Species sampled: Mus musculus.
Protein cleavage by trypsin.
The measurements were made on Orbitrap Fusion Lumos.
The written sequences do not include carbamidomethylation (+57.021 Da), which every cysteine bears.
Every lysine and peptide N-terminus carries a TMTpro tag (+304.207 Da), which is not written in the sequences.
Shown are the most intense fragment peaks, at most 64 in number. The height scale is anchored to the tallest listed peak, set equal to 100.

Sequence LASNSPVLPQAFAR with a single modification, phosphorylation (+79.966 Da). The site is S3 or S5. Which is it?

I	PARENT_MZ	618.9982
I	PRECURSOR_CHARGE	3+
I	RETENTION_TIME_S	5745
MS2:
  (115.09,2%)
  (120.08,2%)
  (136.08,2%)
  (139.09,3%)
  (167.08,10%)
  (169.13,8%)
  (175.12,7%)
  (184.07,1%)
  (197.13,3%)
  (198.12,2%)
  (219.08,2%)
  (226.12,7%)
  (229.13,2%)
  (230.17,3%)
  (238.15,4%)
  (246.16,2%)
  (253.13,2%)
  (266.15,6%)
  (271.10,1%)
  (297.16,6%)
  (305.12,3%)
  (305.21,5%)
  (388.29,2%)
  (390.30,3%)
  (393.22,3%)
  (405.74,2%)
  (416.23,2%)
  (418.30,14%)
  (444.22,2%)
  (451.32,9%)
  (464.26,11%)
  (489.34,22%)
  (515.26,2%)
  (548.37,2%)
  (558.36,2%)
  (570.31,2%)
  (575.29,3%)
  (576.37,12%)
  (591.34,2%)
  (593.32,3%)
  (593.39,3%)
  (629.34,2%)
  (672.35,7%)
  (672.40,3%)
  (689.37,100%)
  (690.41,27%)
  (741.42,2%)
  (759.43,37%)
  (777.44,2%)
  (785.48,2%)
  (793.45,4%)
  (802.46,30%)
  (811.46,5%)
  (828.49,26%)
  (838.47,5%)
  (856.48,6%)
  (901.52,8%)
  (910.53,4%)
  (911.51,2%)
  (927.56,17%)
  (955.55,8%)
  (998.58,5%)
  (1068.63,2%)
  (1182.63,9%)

Modified at S5: LASNS(+79.97)PVLPQAFAR. A modification at S5 accounts for b3 at 576.37 and b4 at 690.41, whereas one at S3 does not.

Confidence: confident
Explained peaks: 120.08: immonium F | 169.13: internal PV-CO | 175.12: y1 | 197.13: internal PV | 198.12: internal PQ-CO | 226.12: internal PQ | 229.13: y2-NH3 | 246.16: y2 | 297.16: internal PQA | 305.21: whole tag | 390.30: a1 | 393.22: y3 | 418.30: b1 | 444.22: internal PQAF | 464.26: y4 | 489.34: b2 | 515.26: internal PQAFA | 548.37: a3 | 558.36: b3-H2O | 575.29: y5-NH3 | 576.37: b3 | 672.35: y6-NH3 | 672.40: b4-H2O | 689.37: y6 | 690.41: b4 | 759.43: b5-H3PO4 | 802.46: y7 | 856.48: b6-H3PO4 | 901.52: y8 | 955.55: b7-H3PO4 | 998.58: y9 | 1068.63: b8-H3PO4